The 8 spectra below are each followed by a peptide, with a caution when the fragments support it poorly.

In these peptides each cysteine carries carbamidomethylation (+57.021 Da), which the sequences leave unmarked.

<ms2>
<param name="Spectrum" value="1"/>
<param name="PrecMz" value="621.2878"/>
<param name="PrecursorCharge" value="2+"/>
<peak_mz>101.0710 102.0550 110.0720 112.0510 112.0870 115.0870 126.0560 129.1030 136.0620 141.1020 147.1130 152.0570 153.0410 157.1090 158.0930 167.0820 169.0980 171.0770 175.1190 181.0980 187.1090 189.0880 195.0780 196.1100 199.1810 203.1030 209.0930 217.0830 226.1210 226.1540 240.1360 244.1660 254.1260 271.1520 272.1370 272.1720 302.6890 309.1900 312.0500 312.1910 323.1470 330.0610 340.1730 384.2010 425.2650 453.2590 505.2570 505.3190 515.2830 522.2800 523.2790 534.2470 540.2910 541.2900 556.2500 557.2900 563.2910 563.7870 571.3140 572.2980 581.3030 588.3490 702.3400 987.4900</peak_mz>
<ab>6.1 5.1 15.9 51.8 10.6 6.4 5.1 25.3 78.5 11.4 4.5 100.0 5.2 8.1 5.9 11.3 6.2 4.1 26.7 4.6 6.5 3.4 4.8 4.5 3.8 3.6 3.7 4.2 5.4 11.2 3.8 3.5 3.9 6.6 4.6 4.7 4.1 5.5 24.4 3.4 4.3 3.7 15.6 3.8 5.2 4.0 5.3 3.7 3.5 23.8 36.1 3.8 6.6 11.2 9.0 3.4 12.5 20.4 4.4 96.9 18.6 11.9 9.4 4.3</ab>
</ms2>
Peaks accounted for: 112.0870 = immonium R-NH3, 157.1090 = y1-H2O, 158.0930 = y1-NH3, 175.1190 = y1, 384.2010 = b4-H3PO4, 556.2500 = b6-H3PO4, 571.3140 = y6-NH3, 572.2980 = prec-H3PO4^2, 588.3490 = y6, 987.4900 = y11-H3PO4
Best candidate: RT[Phospho]GSGDLSGGVR (moderate, 70%); or RTGS[Phospho]GDLSGGVR (very weak, 20%)
Positional isomers that this scan does not fully resolve.
Source protein: Uncharacterized protein (NCU04227, Q1K6U6)

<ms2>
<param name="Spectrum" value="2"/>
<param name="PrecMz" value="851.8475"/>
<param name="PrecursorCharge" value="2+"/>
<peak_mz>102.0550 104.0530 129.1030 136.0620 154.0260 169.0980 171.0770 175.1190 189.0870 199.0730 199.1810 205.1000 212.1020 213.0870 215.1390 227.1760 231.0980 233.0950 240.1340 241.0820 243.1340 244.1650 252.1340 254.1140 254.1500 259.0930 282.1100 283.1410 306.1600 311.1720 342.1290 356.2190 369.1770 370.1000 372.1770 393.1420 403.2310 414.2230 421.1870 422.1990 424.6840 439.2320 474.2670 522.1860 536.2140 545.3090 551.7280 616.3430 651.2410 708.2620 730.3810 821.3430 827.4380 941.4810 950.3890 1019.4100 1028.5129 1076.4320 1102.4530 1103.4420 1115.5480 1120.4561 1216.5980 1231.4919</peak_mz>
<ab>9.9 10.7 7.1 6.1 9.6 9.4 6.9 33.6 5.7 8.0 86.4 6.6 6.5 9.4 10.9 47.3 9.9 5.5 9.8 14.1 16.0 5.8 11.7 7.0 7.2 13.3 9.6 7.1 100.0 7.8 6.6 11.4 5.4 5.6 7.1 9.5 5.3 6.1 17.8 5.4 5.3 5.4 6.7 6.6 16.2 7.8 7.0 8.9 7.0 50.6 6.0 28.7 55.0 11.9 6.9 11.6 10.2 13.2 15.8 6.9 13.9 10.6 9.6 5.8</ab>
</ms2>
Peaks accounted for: 102.0550 = immonium E, 104.0530 = immonium M, 175.1190 = y1, 199.1810 = a2, 213.0870 = internal-ET-H2O, 215.1390 = internal-LE-CO, 227.1760 = b2, 231.0980 = internal-ET, 241.0820 = internal-EE-H2O, 243.1340 = internal-LE, 259.0930 = internal-EE, 306.1600 = y2, 356.2190 = b3, 372.1770 = internal-LEE, 421.1870 = y3, 536.2140 = y4, 651.2410 = y5, 708.2620 = y6, 821.3430 = y7, 950.3890 = y8, 1019.4100 = y9-H3PO4, 1120.4561 = y10-H3PO4
Best candidate: LLEETS[Phospho]ELGDDDMR (moderate, 70%); or LLEET[Phospho]SELGDDDMR (very weak, 25%)
Positional isomers that this scan does not fully resolve.
Source protein: CID domain-containing protein (NCU06470, Q7RYU9)

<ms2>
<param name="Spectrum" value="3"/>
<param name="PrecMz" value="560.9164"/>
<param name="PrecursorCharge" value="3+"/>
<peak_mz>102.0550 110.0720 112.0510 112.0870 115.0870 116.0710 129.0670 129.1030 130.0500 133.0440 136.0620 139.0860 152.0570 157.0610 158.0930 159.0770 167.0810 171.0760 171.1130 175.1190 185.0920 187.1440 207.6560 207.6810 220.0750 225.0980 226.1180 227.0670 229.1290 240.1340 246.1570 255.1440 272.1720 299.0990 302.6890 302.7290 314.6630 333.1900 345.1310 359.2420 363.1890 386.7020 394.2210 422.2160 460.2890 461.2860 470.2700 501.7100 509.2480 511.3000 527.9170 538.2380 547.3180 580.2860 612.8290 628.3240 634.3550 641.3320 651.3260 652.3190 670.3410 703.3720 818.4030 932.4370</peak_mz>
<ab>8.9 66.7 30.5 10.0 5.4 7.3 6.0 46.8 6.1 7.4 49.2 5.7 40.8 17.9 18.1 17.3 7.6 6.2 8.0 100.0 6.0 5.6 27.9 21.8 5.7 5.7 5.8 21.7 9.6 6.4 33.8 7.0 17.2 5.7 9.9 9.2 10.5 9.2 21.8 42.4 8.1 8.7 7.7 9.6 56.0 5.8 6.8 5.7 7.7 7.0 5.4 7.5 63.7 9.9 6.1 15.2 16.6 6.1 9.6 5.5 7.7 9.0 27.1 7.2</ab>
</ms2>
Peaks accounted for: 110.0720 = immonium H, 112.0870 = immonium R-NH3, 158.0930 = y1-NH3, 159.0770 = internal-SA, 171.1130 = b2, 175.1190 = y1, 225.0980 = internal-HS, 229.1290 = y2-NH3, 246.1570 = y2, 359.2420 = y3, 394.2210 = a4, 422.2160 = b4, 460.2890 = y4, 509.2480 = b5, 547.3180 = y5, 580.2860 = b6, 634.3550 = y6, 651.3260 = b7, 703.3720 = y7-H3PO4, 818.4030 = y8-H3PO4, 932.4370 = y9-H3PO4
Best candidate: LGNHSAANDS[Phospho]SSTIAR (very strong, 98%)
Modified residues: phosphorylation on S10
Bonds covered: 11 of 15
Source protein: Uncharacterized protein (NCU00666, Q7SHY6)

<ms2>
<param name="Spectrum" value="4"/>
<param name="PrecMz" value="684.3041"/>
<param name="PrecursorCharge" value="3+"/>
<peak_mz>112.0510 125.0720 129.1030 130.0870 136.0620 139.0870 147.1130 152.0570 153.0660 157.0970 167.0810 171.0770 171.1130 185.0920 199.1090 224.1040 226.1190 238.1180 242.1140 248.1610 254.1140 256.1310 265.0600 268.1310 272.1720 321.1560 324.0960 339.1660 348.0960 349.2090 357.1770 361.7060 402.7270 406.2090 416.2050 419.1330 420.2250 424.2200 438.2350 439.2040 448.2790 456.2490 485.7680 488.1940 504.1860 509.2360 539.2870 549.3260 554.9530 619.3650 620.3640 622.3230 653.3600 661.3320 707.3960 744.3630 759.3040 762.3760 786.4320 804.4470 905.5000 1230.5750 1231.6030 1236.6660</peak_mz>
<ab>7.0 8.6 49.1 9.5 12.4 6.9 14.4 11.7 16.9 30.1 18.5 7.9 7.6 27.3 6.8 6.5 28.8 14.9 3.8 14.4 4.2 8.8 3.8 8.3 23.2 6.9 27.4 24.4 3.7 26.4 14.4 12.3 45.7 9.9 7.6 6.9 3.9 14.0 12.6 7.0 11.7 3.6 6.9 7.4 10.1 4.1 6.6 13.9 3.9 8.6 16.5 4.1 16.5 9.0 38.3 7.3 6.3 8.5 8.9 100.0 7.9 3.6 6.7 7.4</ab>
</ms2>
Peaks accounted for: 129.1030 = a2, 130.0870 = y1-NH3, 139.0870 = b2-H2O, 147.1130 = y1, 157.0970 = b2, 167.0810 = internal-PS-H2O, 171.1130 = internal-PT-CO, 185.0920 = internal-PS, 199.1090 = internal-PT, 226.1190 = b3-H3PO4, 238.1180 = internal-PSA-H2O, 248.1610 = y2, 256.1310 = internal-PSA, 265.0600 = internal-S[Phospho]P, 324.0960 = b3, 349.2090 = y3, 357.1770 = internal-TPSA, 402.7270 = y8^2, 424.2200 = b5-H3PO4, 448.2790 = y4, 456.2490 = internal-PSATV, 504.1860 = b5-H2O, 549.3260 = y5, 620.3640 = y6, 707.3960 = y7, 759.3040 = b8-H2O, 786.4320 = y8-H2O, 804.4470 = y8, 905.5000 = y9
Best candidate: GVS[Phospho]PTPSATS[Phospho]TTPSATVTTK (very weak, 35%); or GVS[Phospho]PTPS[Phospho]ATSTTPSATVTTK (very weak, 25%); or GVS[Phospho]PTPSAT[Phospho]STTPSATVTTK (very weak, 20%); or GVS[Phospho]PTPSATST[Phospho]TPSATVTTK (very weak, 10%)
Positional isomers that this scan does not fully resolve.
Source protein: Dolichyl-diphosphooligosaccharide--protein glycosyltransferase subunit OST2 (NCU09216, Q1K6C9)

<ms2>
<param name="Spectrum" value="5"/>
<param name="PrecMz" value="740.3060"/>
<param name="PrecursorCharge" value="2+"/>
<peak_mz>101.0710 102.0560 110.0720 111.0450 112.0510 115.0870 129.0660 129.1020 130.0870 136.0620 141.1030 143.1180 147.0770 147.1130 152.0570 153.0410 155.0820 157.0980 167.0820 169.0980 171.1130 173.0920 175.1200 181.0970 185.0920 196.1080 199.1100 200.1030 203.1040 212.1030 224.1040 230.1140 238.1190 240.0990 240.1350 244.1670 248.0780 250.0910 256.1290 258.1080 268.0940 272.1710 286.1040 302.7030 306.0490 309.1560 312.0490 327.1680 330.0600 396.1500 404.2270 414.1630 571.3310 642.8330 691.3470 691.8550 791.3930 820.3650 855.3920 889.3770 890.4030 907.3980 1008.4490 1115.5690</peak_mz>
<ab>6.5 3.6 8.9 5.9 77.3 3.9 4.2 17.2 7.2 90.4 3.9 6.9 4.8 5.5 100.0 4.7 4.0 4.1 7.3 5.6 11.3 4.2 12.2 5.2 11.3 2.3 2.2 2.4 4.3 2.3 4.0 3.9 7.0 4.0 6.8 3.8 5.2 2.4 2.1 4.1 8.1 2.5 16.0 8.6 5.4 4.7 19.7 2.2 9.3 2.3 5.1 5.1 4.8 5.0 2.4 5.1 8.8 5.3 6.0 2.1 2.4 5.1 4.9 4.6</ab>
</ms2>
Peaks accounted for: 101.0710 = immonium Q, 102.0560 = immonium E, 129.1020 = y1-H2O, 130.0870 = y1-NH3, 147.1130 = y1, 286.1040 = b3-H3PO4, 414.1630 = b4-H3PO4, 791.3930 = y9-CH4SO, 855.3920 = y9
Best candidate: S[Phospho]SEQLSSM[Oxidation]SGGSVK (moderate, 65%); or SS[Phospho]EQLSSM[Oxidation]SGGSVK (very weak, 20%); or another sequence or form (very weak, 15%)
Positional isomers that this scan does not fully resolve.
Source protein: GTPase activating protein (NCU03852, Q7RW81)

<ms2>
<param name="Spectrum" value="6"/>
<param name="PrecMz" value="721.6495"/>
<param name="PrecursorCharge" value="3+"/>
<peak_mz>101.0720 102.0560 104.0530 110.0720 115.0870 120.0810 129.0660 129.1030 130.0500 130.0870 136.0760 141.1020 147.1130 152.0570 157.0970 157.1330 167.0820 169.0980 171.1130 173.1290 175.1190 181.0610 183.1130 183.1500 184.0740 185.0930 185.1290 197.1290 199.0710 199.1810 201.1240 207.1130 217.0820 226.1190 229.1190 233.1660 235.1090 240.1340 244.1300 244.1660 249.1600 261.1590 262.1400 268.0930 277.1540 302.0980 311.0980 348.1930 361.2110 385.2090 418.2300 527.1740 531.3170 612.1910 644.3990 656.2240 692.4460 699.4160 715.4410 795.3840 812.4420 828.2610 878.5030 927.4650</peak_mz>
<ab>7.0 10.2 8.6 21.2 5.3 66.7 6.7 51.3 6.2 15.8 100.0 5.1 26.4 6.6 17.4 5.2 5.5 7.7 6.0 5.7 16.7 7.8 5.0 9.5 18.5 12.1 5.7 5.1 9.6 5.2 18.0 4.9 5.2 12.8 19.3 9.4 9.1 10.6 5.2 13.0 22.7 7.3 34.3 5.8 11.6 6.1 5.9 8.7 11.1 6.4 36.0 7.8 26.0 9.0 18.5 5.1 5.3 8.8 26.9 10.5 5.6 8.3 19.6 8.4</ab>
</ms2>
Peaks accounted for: 102.0560 = a1, 129.1030 = y1-H2O, 130.0500 = b1, 130.0870 = y1-NH3, 136.0760 = immonium Y, 147.1130 = y1, 199.0710 = b2-H2O, 217.0820 = b2, 244.1300 = y2-H2O, 262.1400 = y2, 302.0980 = internal-GDE, 348.1930 = internal-LYA, 361.2110 = y3, 385.2090 = internal-LGVD, 418.2300 = y4, 531.3170 = y5, 644.3990 = y6, 715.4410 = y7, 878.5030 = y8
Best candidate: [Acetyl]-SSSS[Phospho]GDEGDLDLYAILGVDK (weak, 45%); or [Acetyl]-SSS[Phospho]SGDEGDLDLYAILGVDK (weak, 40%); or [Acetyl]-SS[Phospho]SSGDEGDLDLYAILGVDK (very weak, 10%)
Positional isomers that this scan does not fully resolve.
Source protein: Chaperone dnaJ (NCU00465, U9WH18)

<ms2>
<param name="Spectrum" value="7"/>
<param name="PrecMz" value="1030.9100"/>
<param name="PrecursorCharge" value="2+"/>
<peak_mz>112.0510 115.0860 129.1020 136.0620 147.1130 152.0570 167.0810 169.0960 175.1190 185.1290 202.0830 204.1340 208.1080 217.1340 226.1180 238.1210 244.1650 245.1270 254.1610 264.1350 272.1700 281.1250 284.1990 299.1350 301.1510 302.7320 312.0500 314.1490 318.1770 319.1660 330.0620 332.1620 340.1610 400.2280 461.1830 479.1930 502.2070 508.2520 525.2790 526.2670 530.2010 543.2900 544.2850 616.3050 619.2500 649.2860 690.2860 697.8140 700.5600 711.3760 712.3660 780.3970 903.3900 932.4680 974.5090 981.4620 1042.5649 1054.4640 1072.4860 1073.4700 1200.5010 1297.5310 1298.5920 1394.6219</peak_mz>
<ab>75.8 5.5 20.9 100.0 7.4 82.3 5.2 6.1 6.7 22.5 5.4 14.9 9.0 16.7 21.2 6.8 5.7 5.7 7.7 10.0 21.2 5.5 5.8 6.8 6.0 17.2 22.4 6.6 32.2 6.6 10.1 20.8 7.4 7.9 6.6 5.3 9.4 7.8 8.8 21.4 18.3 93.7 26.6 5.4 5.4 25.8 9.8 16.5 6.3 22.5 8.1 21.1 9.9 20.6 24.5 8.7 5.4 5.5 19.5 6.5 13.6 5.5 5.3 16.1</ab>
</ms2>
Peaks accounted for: 129.1020 = y1-H2O, 147.1130 = y1, 202.0830 = b2, 204.1340 = y2, 281.1250 = b3-H2O, 299.1350 = b3, 301.1510 = y3-NH3, 314.1490 = internal-SPF-H2O, 318.1770 = y3, 332.1620 = internal-SPF, 340.1610 = internal-PQN, 479.1930 = internal-PFSM[Oxidation], 508.2520 = internal-PAPQN, 526.2670 = y5-NH3, 530.2010 = internal-PPS[Phospho]PA, 543.2900 = y5, 711.3760 = y7, 780.3970 = y8-H3PO4, 974.5090 = y10-H3PO4, 1054.4640 = y10-H2O, 1072.4860 = y10
Best candidate: NSPFSM[Oxidation]AS[Phospho]APPS[Phospho]PAPQNGK (moderate, 65%); or NSPFS[Phospho]M[Oxidation]ASAPPS[Phospho]PAPQNGK (very weak, 30%)
Positional isomers that this scan does not fully resolve.
Source protein: tRNA-specific adenosine deaminase (NCU01888, V5IQN6)

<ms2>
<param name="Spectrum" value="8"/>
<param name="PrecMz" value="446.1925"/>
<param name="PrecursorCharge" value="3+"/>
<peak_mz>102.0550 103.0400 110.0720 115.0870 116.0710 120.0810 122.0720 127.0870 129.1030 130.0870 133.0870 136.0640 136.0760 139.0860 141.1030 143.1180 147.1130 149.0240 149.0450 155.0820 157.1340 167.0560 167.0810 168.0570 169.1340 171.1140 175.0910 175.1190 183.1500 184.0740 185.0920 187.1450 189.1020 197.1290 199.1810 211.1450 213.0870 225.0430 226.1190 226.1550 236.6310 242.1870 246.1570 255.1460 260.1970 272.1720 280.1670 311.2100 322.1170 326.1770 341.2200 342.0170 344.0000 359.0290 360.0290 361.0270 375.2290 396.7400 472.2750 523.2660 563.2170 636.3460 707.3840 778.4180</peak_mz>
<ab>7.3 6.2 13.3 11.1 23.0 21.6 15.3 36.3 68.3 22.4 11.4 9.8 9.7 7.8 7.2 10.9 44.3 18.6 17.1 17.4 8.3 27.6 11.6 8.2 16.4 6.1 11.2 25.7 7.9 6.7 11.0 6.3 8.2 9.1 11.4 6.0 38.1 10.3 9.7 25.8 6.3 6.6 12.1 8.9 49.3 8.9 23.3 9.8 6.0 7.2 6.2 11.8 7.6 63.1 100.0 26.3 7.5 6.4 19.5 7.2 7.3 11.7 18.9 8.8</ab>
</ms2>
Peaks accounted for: 110.0720 = immonium H, 129.1030 = y1-H2O, 130.0870 = y1-NH3, 147.1130 = y1, 242.1870 = y2-H2O, 260.1970 = y2, 375.2290 = y3, 472.2750 = y4
Best candidate: TCS[Phospho]HDALPDLK (moderate, 75%); or T[Phospho]CSHDALPDLK (very weak, 15%)
Positional isomers that this scan does not fully resolve.
Source protein: Uncharacterized protein (NCU08541, Q7SBK9)

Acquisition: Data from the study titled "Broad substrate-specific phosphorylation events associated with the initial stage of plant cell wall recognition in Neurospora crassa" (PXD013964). The sample was obtained from Neurospora crassa. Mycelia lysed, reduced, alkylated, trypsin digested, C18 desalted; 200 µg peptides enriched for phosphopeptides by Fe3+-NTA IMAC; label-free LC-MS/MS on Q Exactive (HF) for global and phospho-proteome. Proteolysis: trypsin.